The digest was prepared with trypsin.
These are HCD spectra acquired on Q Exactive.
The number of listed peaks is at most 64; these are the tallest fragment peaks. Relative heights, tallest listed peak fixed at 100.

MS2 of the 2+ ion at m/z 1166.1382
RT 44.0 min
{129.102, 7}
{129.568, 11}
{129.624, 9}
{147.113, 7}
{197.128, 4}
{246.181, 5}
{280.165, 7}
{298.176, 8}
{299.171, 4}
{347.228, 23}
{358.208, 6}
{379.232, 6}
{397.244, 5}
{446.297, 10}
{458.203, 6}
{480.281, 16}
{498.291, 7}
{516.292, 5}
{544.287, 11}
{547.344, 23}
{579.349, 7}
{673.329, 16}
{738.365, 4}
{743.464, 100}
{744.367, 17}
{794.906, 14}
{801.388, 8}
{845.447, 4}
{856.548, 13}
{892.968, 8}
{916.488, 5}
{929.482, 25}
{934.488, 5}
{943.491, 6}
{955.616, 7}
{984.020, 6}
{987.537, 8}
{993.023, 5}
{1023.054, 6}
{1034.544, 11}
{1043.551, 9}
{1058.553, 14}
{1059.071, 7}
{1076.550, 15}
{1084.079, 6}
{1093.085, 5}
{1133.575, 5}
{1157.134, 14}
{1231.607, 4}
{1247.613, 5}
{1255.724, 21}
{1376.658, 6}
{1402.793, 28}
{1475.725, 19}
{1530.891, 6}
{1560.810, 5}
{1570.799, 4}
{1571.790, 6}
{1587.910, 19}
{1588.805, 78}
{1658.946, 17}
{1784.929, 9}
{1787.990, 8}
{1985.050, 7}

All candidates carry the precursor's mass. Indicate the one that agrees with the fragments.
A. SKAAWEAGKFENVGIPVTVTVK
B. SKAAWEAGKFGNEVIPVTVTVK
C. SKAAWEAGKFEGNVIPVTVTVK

Selected: B, SKAAWEAGKFGNEVIPVTVTVK.

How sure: 99%
Ion assignments: y1-H2O (129.10), y1 (147.11), internal PV (197.13), y2 (246.18), internal PVT-H2O (280.17), internal PVT (298.18), y3 (347.23), b4 (358.21), internal PVTV (397.24), y4 (446.30), internal AAWE (458.20), internal PVTVT (498.29), a5 (516.29), b5 (544.29), y5 (547.34), b6 (673.33), b14++ (738.37), y7 (743.46), b7 (744.37), b15++ (794.91), b8 (801.39), y8 (856.55), b17++ (892.97), b9 (929.48), b18-H2O++ (934.49), b18++ (943.49), y9 (955.62), b19-H2O++ (984.02), y18++ (987.54), b19++ (993.02), y19++ (1023.05), b20-H2O++ (1034.54), b20++ (1043.55), b10 (1076.55), b21-H2O++ (1084.08), b21++ (1093.09), b11 (1133.58), precursor-H2O++ (1157.13), b12 (1247.61), y12 (1255.72), b13 (1376.66), y13 (1402.79), b14 (1475.73), y14 (1530.89), a15 (1560.81), b15-H2O (1570.80), b15-NH3 (1571.79), y15 (1587.91), b15 (1588.81), y16 (1658.95), b17 (1784.93), y17 (1787.99), b19 (1985.05)